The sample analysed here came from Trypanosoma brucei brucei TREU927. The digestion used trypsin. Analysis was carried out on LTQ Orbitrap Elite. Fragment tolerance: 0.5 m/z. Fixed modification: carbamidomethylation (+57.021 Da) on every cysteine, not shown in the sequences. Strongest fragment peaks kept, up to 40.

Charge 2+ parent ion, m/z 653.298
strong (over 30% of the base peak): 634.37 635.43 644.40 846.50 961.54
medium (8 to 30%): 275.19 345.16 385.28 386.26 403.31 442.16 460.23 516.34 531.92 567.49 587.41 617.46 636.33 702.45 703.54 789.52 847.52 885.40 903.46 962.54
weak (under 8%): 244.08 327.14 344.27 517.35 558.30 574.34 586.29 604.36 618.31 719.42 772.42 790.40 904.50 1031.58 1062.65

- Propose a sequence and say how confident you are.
  GDATDGSDALQQK, probability 0.99

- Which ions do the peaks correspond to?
  y2 = 275.19, y3 = 403.31, y4 = 516.34, y5 = 587.41, y6 = 702.45, y7 = 789.52, y8 = 846.50, y9 = 961.54, y10 = 1062.65, y10²⁺ = 531.92, y11²⁺ = 567.49, b3 = 244.08, b4 = 345.16, b5 = 460.23, b7 = 604.36, b8 = 719.42, b10 = 903.46, b11 = 1031.58, y3-H2O = 385.28, y11-H2O²⁺ = 558.30, b4-H2O = 327.14, b5-H2O = 442.16, b7-H2O = 586.29, b10-H2O = 885.40, y3-NH3 or y7-H2O²⁺ = 386.26, parent-H2O²⁺ = 644.40, y6+i = 703.54, y8+i = 847.52, b10+i = 904.50, y9+i = 962.54

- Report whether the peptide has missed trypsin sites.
  The peptide contains none.

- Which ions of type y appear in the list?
  y2, y3, y4, y5, y6, y7, y8, y9, y10 and y11.

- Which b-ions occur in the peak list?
  b3, b4, b5, b7, b8, b10 and b11.

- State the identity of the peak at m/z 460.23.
  The ion at m/z 460.23 is b5, corresponding to the first 5 residues (GDATD), charge 1+.